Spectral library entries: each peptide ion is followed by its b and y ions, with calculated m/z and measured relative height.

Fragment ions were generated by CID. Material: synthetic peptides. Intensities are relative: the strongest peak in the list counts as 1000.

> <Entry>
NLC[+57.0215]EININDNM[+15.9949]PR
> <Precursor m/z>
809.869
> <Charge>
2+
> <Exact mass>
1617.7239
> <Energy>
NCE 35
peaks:
peak_mz=272.172, h=170, assignment=y2 | peak_mz=388.165, h=90, assignment=b3 | peak_mz=419.207, h=90, assignment=y3 | peak_mz=438.206, h=30, assignment=y7++ | peak_mz=495.227, h=10, assignment=y8++ | peak_mz=517.208, h=200, assignment=b4 | peak_mz=533.250, h=170, assignment=y4 | peak_mz=551.769, h=40, assignment=y9++
peak_mz=616.290, h=40, assignment=y10++ | peak_mz=630.292, h=330, assignment=b5 | peak_mz=648.277, h=260, assignment=y5 | peak_mz=696.306, h=710, assignment=y11++ | peak_mz=744.334, h=310, assignment=b6 | peak_mz=752.848, h=500, assignment=y12++ | peak_mz=762.320, h=1000, assignment=y6 | peak_mz=857.419, h=410, assignment=b7
peak_mz=875.404, h=320, assignment=y7 | peak_mz=971.461, h=110, assignment=b8 | peak_mz=989.447, h=910, assignment=y8 | peak_mz=1086.488, h=80, assignment=b9 | peak_mz=1102.531, h=320, assignment=y9 | peak_mz=1200.531, h=50, assignment=b10 | peak_mz=1231.574, h=150, assignment=y10 | peak_mz=1347.567, h=160, assignment=b11
peak_mz=1391.604, h=90, assignment=y11 | peak_mz=1444.620, h=20, assignment=b12

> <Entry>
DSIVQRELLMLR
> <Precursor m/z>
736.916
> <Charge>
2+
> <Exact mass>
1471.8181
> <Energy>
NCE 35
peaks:
peak_mz=419.243, h=30, assignment=y3 | peak_mz=465.781, h=10, assignment=y7++ | peak_mz=532.328, h=20, assignment=y4 | peak_mz=579.345, h=20, assignment=y9++ | peak_mz=635.887, h=20, assignment=y10++ | peak_mz=645.412, h=60, assignment=y5 | peak_mz=679.403, h=1000, assignment=y11++ | peak_mz=699.378, h=20, assignment=b6
peak_mz=774.454, h=40, assignment=y6 | peak_mz=828.421, h=30, assignment=b7 | peak_mz=941.505, h=30, assignment=b8 | peak_mz=1054.589, h=50, assignment=b9 | peak_mz=1185.630, h=50, assignment=b10 | peak_mz=1270.766, h=20, assignment=y10 | peak_mz=1298.714, h=60, assignment=b11

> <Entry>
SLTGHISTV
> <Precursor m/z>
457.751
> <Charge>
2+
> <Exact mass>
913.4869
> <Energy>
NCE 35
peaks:
peak_mz=201.123, h=306, assignment=b2 | peak_mz=219.134, h=106, assignment=y2 | peak_mz=302.171, h=59, assignment=b3 | peak_mz=306.166, h=35, assignment=y3 | peak_mz=348.687, h=35, assignment=b7++ | peak_mz=357.693, h=129, assignment=y7++ | peak_mz=359.193, h=24, assignment=b4 | peak_mz=399.211, h=129, assignment=b8++
peak_mz=414.235, h=35, assignment=y8++ | peak_mz=419.250, h=24, assignment=y4 | peak_mz=496.251, h=35, assignment=b5 | peak_mz=609.336, h=82, assignment=b6 | peak_mz=613.330, h=118, assignment=y6 | peak_mz=696.367, h=188, assignment=b7 | peak_mz=714.378, h=1000, assignment=y7 | peak_mz=797.415, h=259, assignment=b8

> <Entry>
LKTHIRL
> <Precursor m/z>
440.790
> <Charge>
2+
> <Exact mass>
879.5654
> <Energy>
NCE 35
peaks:
peak_mz=132.102, h=80, assignment=y1 | peak_mz=242.186, h=350, assignment=b2 | peak_mz=288.203, h=60, assignment=y2 | peak_mz=320.200, h=120, assignment=y5++ | peak_mz=343.234, h=70, assignment=b3 | peak_mz=375.243, h=600, assignment=b6++ | peak_mz=384.248, h=550, assignment=y6++ | peak_mz=401.287, h=340, assignment=y3
peak_mz=480.293, h=290, assignment=b4 | peak_mz=538.346, h=310, assignment=y4 | peak_mz=593.377, h=30, assignment=b5 | peak_mz=639.394, h=1000, assignment=y5 | peak_mz=749.478, h=560, assignment=b6 | peak_mz=767.489, h=20, assignment=y6

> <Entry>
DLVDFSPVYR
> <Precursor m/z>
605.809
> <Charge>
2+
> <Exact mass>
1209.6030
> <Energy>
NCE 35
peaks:
peak_mz=229.118, h=370, assignment=b2 | peak_mz=328.187, h=290, assignment=b3 | peak_mz=338.182, h=40, assignment=y2 | peak_mz=443.214, h=170, assignment=b4 | peak_mz=491.753, h=350, assignment=y8++ | peak_mz=534.303, h=390, assignment=y4 | peak_mz=548.295, h=10, assignment=y9++ | peak_mz=590.282, h=380, assignment=b5
peak_mz=621.336, h=730, assignment=y5 | peak_mz=677.314, h=220, assignment=b6 | peak_mz=768.404, h=410, assignment=y6 | peak_mz=873.435, h=20, assignment=b8 | peak_mz=883.431, h=1000, assignment=y7 | peak_mz=982.499, h=330, assignment=y8 | peak_mz=1036.499, h=30, assignment=b9

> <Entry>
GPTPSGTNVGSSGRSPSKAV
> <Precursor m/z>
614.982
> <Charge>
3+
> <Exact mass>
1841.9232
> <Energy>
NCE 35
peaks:
peak_mz=189.123, h=54, assignment=y2 | peak_mz=353.182, h=54, assignment=b4 | peak_mz=404.250, h=27, assignment=y4 | peak_mz=440.214, h=54, assignment=b5 | peak_mz=444.749, h=27, assignment=y9++ | peak_mz=488.265, h=27, assignment=y10++ | peak_mz=501.303, h=54, assignment=y5 | peak_mz=516.775, h=162, assignment=y11++
peak_mz=566.309, h=189, assignment=y12++ | peak_mz=588.335, h=135, assignment=y6 | peak_mz=598.283, h=81, assignment=b7 | peak_mz=623.331, h=54, assignment=y13++ | peak_mz=628.305, h=27, assignment=b14++ | peak_mz=671.821, h=81, assignment=b15++ | peak_mz=673.855, h=81, assignment=y14++ | peak_mz=702.365, h=621, assignment=y15++
peak_mz=712.326, h=162, assignment=b8 | peak_mz=745.882, h=892, assignment=y16++ | peak_mz=763.863, h=189, assignment=b17++ | peak_mz=794.408, h=324, assignment=y17++ | peak_mz=801.458, h=135, assignment=y8 | peak_mz=811.394, h=54, assignment=b9 | peak_mz=827.911, h=1000, assignment=b18++ | peak_mz=844.932, h=567, assignment=y18++
peak_mz=863.429, h=27, assignment=b19++ | peak_mz=888.490, h=54, assignment=y9 | peak_mz=1032.543, h=108, assignment=y11

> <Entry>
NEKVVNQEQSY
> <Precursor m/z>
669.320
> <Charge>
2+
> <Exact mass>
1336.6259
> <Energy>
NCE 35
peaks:
peak_mz=244.093, h=40, assignment=b2 | peak_mz=269.113, h=170, assignment=y2 | peak_mz=372.188, h=50, assignment=b3 | peak_mz=397.172, h=50, assignment=y3 | peak_mz=471.256, h=160, assignment=b4 | peak_mz=526.214, h=130, assignment=y4 | peak_mz=535.267, h=100, assignment=b9++ | peak_mz=547.777, h=20, assignment=y9++
peak_mz=570.325, h=1000, assignment=b5 | peak_mz=578.783, h=410, assignment=b10++ | peak_mz=612.299, h=20, assignment=y10++ | peak_mz=654.273, h=90, assignment=y5 | peak_mz=684.367, h=80, assignment=b6 | peak_mz=768.316, h=570, assignment=y6 | peak_mz=812.426, h=180, assignment=b7 | peak_mz=867.384, h=80, assignment=y7
peak_mz=941.469, h=130, assignment=b8 | peak_mz=966.453, h=80, assignment=y8 | peak_mz=1069.527, h=260, assignment=b9 | peak_mz=1094.548, h=60, assignment=y9 | peak_mz=1156.559, h=20, assignment=b10

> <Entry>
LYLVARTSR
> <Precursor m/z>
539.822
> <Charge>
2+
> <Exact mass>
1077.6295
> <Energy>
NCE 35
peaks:
peak_mz=175.119, h=1000, assignment=y1 | peak_mz=277.155, h=857, assignment=b2 | peak_mz=345.206, h=143, assignment=y6++ | peak_mz=363.199, h=286, assignment=y3 | peak_mz=390.239, h=286, assignment=b3 | peak_mz=401.748, h=428, assignment=y7++ | peak_mz=409.250, h=143, assignment=b7++ | peak_mz=483.280, h=571, assignment=y8++
peak_mz=519.300, h=286, assignment=y4 | peak_mz=590.337, h=286, assignment=y5 | peak_mz=689.405, h=286, assignment=y6 | peak_mz=802.489, h=143, assignment=y7 | peak_mz=904.525, h=571, assignment=b8

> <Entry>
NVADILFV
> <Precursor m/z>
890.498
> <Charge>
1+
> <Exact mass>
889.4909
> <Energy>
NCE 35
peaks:
peak_mz=400.183, h=80, assignment=b4 | peak_mz=491.323, h=30, assignment=y4 | peak_mz=513.267, h=220, assignment=b5 | peak_mz=626.351, h=610, assignment=b6 | peak_mz=677.387, h=30, assignment=y6 | peak_mz=773.419, h=1000, assignment=b7

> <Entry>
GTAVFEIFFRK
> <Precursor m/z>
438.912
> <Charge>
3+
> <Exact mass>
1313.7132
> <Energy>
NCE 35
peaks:
peak_mz=159.076, h=40, assignment=b2 | peak_mz=299.179, h=10, assignment=y4++ | peak_mz=329.182, h=10, assignment=b4 | peak_mz=355.721, h=40, assignment=y5++ | peak_mz=420.242, h=80, assignment=y6++ | peak_mz=493.777, h=90, assignment=y7++ | peak_mz=543.311, h=120, assignment=y8++ | peak_mz=578.829, h=1000, assignment=y9++

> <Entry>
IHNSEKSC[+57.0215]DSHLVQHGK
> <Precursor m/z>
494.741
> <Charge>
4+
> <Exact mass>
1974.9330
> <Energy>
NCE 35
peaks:
peak_mz=204.134, h=20, assignment=y2 | peak_mz=226.616, h=10, assignment=b4++ | peak_mz=235.130, h=30, assignment=y4++ | peak_mz=251.150, h=280, assignment=b2 | peak_mz=341.193, h=140, assignment=y3 | peak_mz=365.193, h=40, assignment=b3 | peak_mz=386.833, h=10, assignment=b10+++ | peak_mz=398.701, h=20, assignment=b7++
peak_mz=409.735, h=50, assignment=y7++ | peak_mz=423.200, h=180, assignment=y11+++ | peak_mz=432.519, h=150, assignment=b11+++ | peak_mz=452.225, h=80, assignment=b4 | peak_mz=453.251, h=940, assignment=y8++ | peak_mz=465.898, h=100, assignment=y12+++ | peak_mz=469.252, h=130, assignment=y4 | peak_mz=470.214, h=130, assignment=b12+++
peak_mz=478.716, h=80, assignment=b8++ | peak_mz=503.237, h=30, assignment=b13+++ | peak_mz=508.912, h=30, assignment=y13+++ | peak_mz=510.765, h=30, assignment=y9++ | peak_mz=536.230, h=590, assignment=b9++ | peak_mz=537.923, h=100, assignment=y14+++ | peak_mz=545.923, h=20, assignment=b14+++ | peak_mz=568.320, h=220, assignment=y5
peak_mz=575.937, h=1000, assignment=y15+++ | peak_mz=579.746, h=90, assignment=b10++ | peak_mz=581.268, h=90, assignment=b5 | peak_mz=590.780, h=40, assignment=y10++ | peak_mz=591.609, h=130, assignment=b15+++ | peak_mz=610.616, h=150, assignment=b16+++ | peak_mz=621.624, h=560, assignment=y16+++ | peak_mz=634.296, h=320, assignment=y11++
peak_mz=648.275, h=340, assignment=b11++ | peak_mz=681.404, h=130, assignment=y6 | peak_mz=698.344, h=40, assignment=y12++ | peak_mz=704.817, h=50, assignment=b12++ | peak_mz=709.363, h=30, assignment=b6 | peak_mz=754.352, h=10, assignment=b13++ | peak_mz=762.865, h=40, assignment=y13++ | peak_mz=806.381, h=20, assignment=y14++
peak_mz=818.463, h=40, assignment=y7

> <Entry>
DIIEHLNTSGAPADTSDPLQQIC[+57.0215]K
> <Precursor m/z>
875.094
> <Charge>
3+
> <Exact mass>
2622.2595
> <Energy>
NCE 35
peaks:
peak_mz=307.143, h=80, assignment=y2 | peak_mz=420.228, h=70, assignment=y3 | peak_mz=443.744, h=110, assignment=y7++ | peak_mz=501.258, h=20, assignment=y8++ | peak_mz=540.770, h=10, assignment=b10++ | peak_mz=544.774, h=20, assignment=y9++ | peak_mz=548.286, h=110, assignment=y4 | peak_mz=576.288, h=40, assignment=b11++
peak_mz=595.298, h=50, assignment=y10++ | peak_mz=624.815, h=30, assignment=b12++ | peak_mz=652.811, h=50, assignment=y11++ | peak_mz=660.333, h=60, assignment=b13++ | peak_mz=676.345, h=110, assignment=y5 | peak_mz=688.330, h=10, assignment=y12++ | peak_mz=717.847, h=30, assignment=b14++ | peak_mz=721.388, h=20, assignment=b6
peak_mz=736.856, h=1000, assignment=y13++ | peak_mz=768.370, h=190, assignment=b15++ | peak_mz=772.375, h=50, assignment=y14++ | peak_mz=789.429, h=30, assignment=y6 | peak_mz=800.885, h=110, assignment=y15++ | peak_mz=811.886, h=40, assignment=b16++ | peak_mz=835.431, h=80, assignment=b7 | peak_mz=844.401, h=90, assignment=y16++
peak_mz=886.482, h=400, assignment=y7 | peak_mz=894.925, h=30, assignment=y17++ | peak_mz=917.926, h=30, assignment=b18++ | peak_mz=936.479, h=100, assignment=b8 | peak_mz=951.947, h=10, assignment=y18++ | peak_mz=974.468, h=70, assignment=b19++ | peak_mz=1001.508, h=230, assignment=y8 | peak_mz=1023.511, h=70, assignment=b9
peak_mz=1038.498, h=150, assignment=b20++ | peak_mz=1077.018, h=20, assignment=y20++ | peak_mz=1080.532, h=40, assignment=b10 | peak_mz=1088.541, h=180, assignment=y9 | peak_mz=1102.527, h=150, assignment=b21++ | peak_mz=1141.540, h=50, assignment=y21++ | peak_mz=1151.569, h=970, assignment=b11 | peak_mz=1159.069, h=270, assignment=b22++
peak_mz=1189.588, h=70, assignment=y10 | peak_mz=1198.082, h=30, assignment=y22++ | peak_mz=1239.084, h=200, assignment=b23++ | peak_mz=1304.615, h=70, assignment=y11 | peak_mz=1319.659, h=50, assignment=b13 | peak_mz=1375.652, h=20, assignment=y12 | peak_mz=1434.686, h=30, assignment=b14 | peak_mz=1472.705, h=70, assignment=y13
peak_mz=1737.793, h=40, assignment=b17